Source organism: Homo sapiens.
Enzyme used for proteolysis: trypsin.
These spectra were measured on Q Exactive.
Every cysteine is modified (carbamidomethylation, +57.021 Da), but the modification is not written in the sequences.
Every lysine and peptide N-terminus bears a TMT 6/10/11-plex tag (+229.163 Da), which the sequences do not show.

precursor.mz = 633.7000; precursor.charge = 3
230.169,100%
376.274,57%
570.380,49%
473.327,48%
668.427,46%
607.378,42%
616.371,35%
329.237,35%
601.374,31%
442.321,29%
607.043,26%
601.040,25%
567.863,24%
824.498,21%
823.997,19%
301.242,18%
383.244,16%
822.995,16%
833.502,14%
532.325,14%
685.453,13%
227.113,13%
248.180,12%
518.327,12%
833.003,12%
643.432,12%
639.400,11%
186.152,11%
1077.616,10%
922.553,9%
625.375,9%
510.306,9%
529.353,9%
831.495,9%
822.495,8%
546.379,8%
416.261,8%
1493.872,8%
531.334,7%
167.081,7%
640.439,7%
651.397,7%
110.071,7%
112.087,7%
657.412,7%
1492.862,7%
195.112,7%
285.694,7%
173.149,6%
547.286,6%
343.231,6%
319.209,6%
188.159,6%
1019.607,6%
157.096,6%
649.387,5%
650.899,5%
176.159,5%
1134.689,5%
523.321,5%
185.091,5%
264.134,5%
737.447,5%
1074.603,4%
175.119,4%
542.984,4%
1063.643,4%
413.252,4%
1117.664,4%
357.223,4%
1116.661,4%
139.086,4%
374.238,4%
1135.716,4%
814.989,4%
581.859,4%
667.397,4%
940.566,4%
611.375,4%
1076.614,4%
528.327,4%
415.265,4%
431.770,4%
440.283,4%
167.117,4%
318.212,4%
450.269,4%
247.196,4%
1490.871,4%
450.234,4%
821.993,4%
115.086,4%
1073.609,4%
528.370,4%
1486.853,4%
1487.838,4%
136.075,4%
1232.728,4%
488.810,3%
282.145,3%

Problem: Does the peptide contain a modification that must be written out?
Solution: Yes. The peptide carries the following: phosphorylation on S10.

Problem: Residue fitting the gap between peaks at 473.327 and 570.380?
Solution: Between the peaks lies a gap of 97.053, matching proline (P), for which the residue mass is 97.053.

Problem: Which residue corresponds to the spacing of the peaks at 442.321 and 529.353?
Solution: A residue mass of 87.032, that of serine (S), matches the observed gap of 87.032.

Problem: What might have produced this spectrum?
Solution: VISRPPPSVS(+79.97)PPK (98%)

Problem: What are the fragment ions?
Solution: imm(R-NH3) 112.087, int. PS-CO 157.096, int. PS-H2O 167.081, int. PP-CO 167.117, int. PS 185.091, int. PP 195.112, cleaved tag 230.169, int. PPS-H2O 264.134, int. PPS 282.145, y3 2+ 285.694, a1 301.242, b1 329.237, b4 2+ 343.231, int. ISR 357.223, y1 376.274, b5-NH3 2+ 383.244, y6-H3PO4 2+ 413.252, b6-NH3 2+ 431.770, b6 2+ 440.283, b2 442.321, y2 473.327, b7 2+ 488.810, y8-H3PO4 2+ 510.306, b8-H2O 2+ 523.321, b3 529.353, b8 2+ 532.325, y3 570.380, b9 2+ 581.859, parent-H3PO4 3+ 601.040, parent-H3PO4 3+ isotope 601.374, b10-H3PO4 2+ 616.371, y4-H3PO4 639.400, b4-NH3 668.427, b4 685.453, y7-H3PO4 922.553, y8-H3PO4 1019.607, b8 1063.643, y9-H3PO4 1116.661, y9-H3PO4 isotope 1117.664

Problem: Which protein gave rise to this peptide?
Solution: Lysine-specific demethylase 2B (KDM2B, Q8NHM5), residues 1022 to 1034.

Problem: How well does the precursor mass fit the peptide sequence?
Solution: A theoretical m/z of 633.7005 puts the error at -0.8 ppm.